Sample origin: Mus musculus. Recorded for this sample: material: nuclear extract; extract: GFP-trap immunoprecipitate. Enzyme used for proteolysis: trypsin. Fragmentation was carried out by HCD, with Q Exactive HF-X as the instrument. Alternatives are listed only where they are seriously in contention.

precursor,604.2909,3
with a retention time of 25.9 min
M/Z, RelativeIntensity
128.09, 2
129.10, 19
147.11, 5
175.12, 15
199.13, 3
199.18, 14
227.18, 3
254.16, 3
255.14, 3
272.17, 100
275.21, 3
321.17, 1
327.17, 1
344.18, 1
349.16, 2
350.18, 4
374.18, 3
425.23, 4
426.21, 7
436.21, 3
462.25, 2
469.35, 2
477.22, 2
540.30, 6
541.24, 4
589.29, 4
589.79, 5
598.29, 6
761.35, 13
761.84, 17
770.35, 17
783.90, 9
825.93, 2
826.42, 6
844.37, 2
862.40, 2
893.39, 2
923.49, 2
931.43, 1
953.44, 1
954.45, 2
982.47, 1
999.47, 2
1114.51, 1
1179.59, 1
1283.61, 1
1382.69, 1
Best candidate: RPGDDRFPRDPDDPR
Posterior probability: 90%
PTMs: none
Calculated monoisotopic mass: 1809.8507 Da
Precursor mass error: +0.1 ppm
Explained intensity: 58%
Backbone bonds with an ion: 4 of 14
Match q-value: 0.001
Taxon: Mus musculus
Precursor neutral mass: 1809.851 Da
Stretches of unproven order: R1-P2, G3-D4, D5-D13
Labelled peaks: 175.12 y1, 272.17 y2, 254.16 b2, 426.21 b4, 770.35 b13^2+, 255.14 y2-NH3, 761.35 b13-H2O^2+, 761.84 b13-NH3^2+, 598.29 precursor-H2O^3+